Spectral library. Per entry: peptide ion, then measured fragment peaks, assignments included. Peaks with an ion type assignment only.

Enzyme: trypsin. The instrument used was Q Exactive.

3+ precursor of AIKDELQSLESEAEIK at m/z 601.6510
129.102 999 y1-H2O
130.086 213 y1-NH3
147.113 379 y1
157.134 987 a2
185.129 295 b2
242.185 139 y2-H2O
260.197 631 y2
288.118 255 int. SEA
330.129 142 int. EAE
355.161 171 int. KDE-H2O
358.161 147 int. DEL
371.230 276 y3-H2O
373.173 116 int. KDE
389.241 149 y3
417.160 379 int. ESEA
460.276 446 y4
486.258 247 int. IKDE
557.294 350 b5
589.322 146 y5
670.377 265 b6
676.352 707 y6
787.383 212 y7-H2O
805.394 690 y7
918.476 145 y8
1005.511 236 y9
Estimated confidence: secure

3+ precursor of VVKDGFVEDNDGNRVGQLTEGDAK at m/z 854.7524
120.081 142 imm(F)
129.102 999 y1-H2O
130.086 117 y1-NH3
147.113 168 y1
155.118 33 b3-H2O 2+
171.149 334 a2
187.072 55 int. EG
199.144 67 b2
200.139 79 y2-H2O
201.123 54 y2-NH3
205.097 32 int. GF
218.150 487 y2
228.171 71 int. VK
229.117 35 int. VE
244.093 27 int. GDA
244.129 110 int. KD
301.150 33 int. KDG
320.124 131 int. DGF
333.176 37 y3
343.198 37 int. VKD
344.144 49 int. VED
390.198 140 y4
403.146 27 int. TEGD
419.195 39 int. DGFV
442.269 70 b4
448.219 31 int. KDGF
620.289 93 y6
672.848 112 y13 2+
733.373 42 y7
787.381 68 y15 2+
788.708 49 y22 3+
844.897 31 y16 2+
845.402 61 y16 2+ isotope
909.419 60 y17 2+
918.459 57 y9
958.951 61 y18 2+
1032.484 29 y19 2+
1060.994 74 y20 2+
1118.518 105 y21 2+
1174.050 26 y22-NH3 2+
1182.553 31 y22 2+
1344.688 58 y13
Estimated confidence: secure

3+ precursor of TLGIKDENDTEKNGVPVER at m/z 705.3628
175.119 311 y1
187.144 999 a2
197.129 57 b2-H2O
215.139 289 b2
244.130 50 int. KD
271.139 39 int. NGV
272.160 375 b3
287.135 41 y2-NH3
304.161 46 y2
326.171 42 int. PVE
414.235 53 int. GIKD
449.760 71 y8 2+
483.256 152 y4-NH3
500.283 932 y4
599.355 75 y5
656.372 473 y6
753.389 95 y7-NH3
770.415 666 y7
792.863 41 y14-NH3 2+
801.372 65 y14 2+
856.910 47 y15-NH3 2+
865.421 124 y15 2+
898.511 199 y8
950.471 79 y17 2+
986.486 41 b9
1027.556 77 y9
1128.594 68 y10
Estimated confidence: secure